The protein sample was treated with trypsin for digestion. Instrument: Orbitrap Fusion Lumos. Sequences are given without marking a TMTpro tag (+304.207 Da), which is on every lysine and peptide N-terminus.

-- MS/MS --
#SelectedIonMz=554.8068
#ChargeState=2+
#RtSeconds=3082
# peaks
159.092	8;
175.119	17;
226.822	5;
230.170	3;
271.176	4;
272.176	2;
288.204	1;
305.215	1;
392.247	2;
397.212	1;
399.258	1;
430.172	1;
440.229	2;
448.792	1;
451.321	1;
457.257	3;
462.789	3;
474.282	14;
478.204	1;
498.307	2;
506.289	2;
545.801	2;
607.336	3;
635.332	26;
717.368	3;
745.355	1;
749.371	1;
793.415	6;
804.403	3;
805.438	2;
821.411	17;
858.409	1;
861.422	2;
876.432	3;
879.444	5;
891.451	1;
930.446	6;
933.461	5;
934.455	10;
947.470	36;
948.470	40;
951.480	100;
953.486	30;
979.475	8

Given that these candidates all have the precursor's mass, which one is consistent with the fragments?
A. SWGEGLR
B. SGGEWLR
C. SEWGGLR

B, namely SGGEWLR. Counting the matched b and y ions gives 5 for A, 8 for B and 5 for C.

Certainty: almost certain
Peaks accounted for: [(175.119, "y1"), (288.204, "y2"), (474.282, "y3"), (717.368, "y6"), (392.247, "b1"), (506.289, "b3"), (635.332, "b4"), (821.411, "b5"), (271.176, "y2-17"), (457.257, "y3-17"), (607.336, "a4"), (793.415, "a5"), (545.801, "prec-18(2+)"), (430.172, "internal GGEW"), (159.092, "Imm-W"), (305.215, "tag ion")]